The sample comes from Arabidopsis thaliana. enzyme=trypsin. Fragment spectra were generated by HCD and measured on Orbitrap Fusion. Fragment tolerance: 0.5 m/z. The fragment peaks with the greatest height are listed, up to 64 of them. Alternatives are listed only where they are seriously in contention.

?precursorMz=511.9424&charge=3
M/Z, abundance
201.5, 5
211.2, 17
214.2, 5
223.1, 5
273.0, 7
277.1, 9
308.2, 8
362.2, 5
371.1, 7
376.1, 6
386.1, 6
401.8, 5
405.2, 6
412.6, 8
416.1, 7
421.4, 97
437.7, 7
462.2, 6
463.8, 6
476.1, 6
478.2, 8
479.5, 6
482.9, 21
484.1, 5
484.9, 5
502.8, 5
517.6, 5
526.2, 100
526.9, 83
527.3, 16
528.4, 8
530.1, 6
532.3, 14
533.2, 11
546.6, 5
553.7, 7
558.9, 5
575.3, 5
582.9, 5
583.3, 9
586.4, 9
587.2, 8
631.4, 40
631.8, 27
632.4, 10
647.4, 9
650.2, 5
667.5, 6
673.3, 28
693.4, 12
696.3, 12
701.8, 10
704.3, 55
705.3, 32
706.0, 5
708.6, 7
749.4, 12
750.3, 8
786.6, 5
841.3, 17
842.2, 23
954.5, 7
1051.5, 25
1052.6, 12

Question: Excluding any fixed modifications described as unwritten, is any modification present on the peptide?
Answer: No, none.

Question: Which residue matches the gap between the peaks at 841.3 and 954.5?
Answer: Gap 113.2: leucine or isoleucine (L/I), residue mass 113.1.

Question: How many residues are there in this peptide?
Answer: Residue count: 15.

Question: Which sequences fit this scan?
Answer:
1) SGKPLPIHGDGSNVR, high

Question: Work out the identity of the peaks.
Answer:
y5 532.3
y6 647.4
y7 704.3
y8 841.3
y8²⁺ 421.4
y9 954.5
y9²⁺ 478.2
y10 1051.5
y10²⁺ 526.2
y11²⁺ 583.3
y12²⁺ 631.4
y14³⁺ 482.9
b3 273.0
b7 693.4
y7 M+1 705.3
y10 M+1 1052.6

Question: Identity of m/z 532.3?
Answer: The m/z 532.3 peak is y5, meaning the last 5 residues (GSNVR), charge 1+.

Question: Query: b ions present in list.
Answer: b3 and b7.